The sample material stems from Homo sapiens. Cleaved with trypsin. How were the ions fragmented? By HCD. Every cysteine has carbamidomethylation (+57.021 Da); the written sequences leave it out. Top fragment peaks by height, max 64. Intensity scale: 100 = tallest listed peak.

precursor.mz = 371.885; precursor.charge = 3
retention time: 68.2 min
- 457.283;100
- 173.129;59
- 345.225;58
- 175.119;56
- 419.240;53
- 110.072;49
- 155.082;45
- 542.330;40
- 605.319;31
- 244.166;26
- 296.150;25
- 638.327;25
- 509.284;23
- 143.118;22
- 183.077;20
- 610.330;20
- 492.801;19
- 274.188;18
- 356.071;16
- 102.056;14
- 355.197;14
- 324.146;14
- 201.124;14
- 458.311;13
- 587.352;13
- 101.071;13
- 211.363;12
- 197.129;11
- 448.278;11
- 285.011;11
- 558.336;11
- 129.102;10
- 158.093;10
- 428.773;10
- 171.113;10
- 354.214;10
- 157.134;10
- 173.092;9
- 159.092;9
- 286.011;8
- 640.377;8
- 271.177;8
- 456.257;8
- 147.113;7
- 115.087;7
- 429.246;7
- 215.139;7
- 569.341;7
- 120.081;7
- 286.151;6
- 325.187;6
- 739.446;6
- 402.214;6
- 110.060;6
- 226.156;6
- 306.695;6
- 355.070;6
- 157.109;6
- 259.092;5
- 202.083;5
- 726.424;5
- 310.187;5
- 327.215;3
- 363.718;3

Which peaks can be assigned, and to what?
102.06 a1; 157.11 y1-H2O; 158.09 y1-NH3; 173.09 a2; 175.12 y1; 183.08 b2-H2O; 274.19 y2; 327.22 y3-H2O; 345.23 y3; 363.72 y6-NH3++; 428.77 y7++; 448.28 y8-H2O++; 456.26 internal GLRE; 457.28 y8++; 458.31 y4; 492.80 y9++; 509.28 b5-H2O; 569.34 y5-H2O; 587.35 y5; 638.33 b6-H2O; 726.42 y6-NH3

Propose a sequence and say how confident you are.
EAGLRELAVR
Conf.: 0.99
Lower-ranked matches: none

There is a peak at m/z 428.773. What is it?
The ion observed at m/z 428.773 is y7++. It represents the last 7 residues (LRELAVR), charge 2+.

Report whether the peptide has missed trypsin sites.
Yes: after R5 (1 in all).

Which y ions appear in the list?
y1, y2, y3, y4, y5, y7, y8 and y9.